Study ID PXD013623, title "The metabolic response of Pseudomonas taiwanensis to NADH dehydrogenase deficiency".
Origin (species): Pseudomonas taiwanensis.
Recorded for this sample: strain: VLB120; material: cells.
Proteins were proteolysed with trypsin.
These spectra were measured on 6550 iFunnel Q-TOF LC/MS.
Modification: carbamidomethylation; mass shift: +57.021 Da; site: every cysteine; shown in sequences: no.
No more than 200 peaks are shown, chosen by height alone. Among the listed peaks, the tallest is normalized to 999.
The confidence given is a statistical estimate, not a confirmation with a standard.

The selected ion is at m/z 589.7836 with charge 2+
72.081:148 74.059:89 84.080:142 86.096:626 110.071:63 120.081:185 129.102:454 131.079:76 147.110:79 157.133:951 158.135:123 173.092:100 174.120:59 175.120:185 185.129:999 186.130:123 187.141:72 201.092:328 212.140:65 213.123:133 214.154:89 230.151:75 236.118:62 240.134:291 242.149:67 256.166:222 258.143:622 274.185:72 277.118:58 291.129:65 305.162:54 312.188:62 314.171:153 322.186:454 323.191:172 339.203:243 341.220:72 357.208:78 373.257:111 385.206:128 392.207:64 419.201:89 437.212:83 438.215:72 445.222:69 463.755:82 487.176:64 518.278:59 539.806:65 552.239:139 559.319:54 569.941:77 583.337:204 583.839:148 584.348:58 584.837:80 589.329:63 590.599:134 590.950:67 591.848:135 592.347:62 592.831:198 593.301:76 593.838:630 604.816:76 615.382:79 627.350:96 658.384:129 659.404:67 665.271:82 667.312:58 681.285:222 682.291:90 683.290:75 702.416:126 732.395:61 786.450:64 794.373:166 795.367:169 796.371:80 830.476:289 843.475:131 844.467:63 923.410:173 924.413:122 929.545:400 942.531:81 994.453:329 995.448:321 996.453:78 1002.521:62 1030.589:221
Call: ALAELEDN[Deamidated]FR
Probability: 99%
Molecular formula: C51H79N13O19
Calculated mass: 1177.5615 Da
Precursor error: -7.5 ppm
Bond coverage: 8 of 9
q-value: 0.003
Protein's organism: Pseudomonas taiwanensis
Observed mass: 1177.553 Da
Stretches of unproven order: A1-L2
Marked peaks:
mz,ion
175.120,y1
322.186,y2
437.212,y3
552.239,y4
681.285,y5
794.373,y6
923.410,y7
994.453,y8
185.129,b2
256.166,b3
385.206,b4
305.162,y2-NH3
419.201,y3-H2O
157.133,a2
314.171,int(LAE)
86.096,imm L/I
120.081,imm F
158.135,a2 iso1
186.130,b2 iso1
323.191,y2 iso1
682.291,y5 iso1
683.290,y5 iso2
924.413,y7 iso1
995.448,y8 iso1
996.453,y8 iso2